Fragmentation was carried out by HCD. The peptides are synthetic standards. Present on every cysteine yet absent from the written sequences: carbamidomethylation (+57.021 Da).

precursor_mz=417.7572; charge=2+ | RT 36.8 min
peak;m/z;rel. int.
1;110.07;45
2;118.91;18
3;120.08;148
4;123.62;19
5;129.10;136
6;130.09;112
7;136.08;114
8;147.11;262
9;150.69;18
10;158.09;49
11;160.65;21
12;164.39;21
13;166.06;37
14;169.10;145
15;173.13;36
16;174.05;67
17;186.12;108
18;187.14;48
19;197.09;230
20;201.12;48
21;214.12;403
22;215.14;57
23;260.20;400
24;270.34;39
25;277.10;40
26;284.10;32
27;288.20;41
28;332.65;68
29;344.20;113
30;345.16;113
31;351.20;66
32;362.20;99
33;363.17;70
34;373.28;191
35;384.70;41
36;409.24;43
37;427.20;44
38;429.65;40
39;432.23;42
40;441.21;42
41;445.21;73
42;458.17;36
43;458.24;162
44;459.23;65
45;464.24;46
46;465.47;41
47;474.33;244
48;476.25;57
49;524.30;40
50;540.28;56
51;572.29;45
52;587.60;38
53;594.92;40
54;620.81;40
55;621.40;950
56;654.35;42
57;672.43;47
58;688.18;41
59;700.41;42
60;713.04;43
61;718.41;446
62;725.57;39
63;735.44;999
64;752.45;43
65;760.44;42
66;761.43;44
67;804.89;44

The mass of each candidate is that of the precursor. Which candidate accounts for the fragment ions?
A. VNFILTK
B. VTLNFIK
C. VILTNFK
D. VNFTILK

Select D (VNFTILK). Matches among the b and y ions: 5 for A, 4 for B, 2 for C and 7 for D.

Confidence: firm, 99%
Matched peaks: 120.08 [F immonium], 129.10 [y(1)-H2O+], 130.09 [y(1)-NH3+], 147.11 [y(1)+], 186.12 [a(2)+], 187.14 [int TI-CO], 197.09 [b(2)-NH3+], 214.12 [b(2)+], 215.14 [int TI], 260.20 [y(2)+], 344.20 [int FTI-H2O], 345.16 [int NFT-H2O], 362.20 [int FTI], 363.17 [int NFT], 373.28 [y(3)+], 409.24 [p-NH3++], 445.21 [b(4)-NH3+], 474.33 [y(4)+], 476.25 [int NFTI], 621.40 [y(5)+], 718.41 [y(6)-NH3+], 735.44 [y(6)+]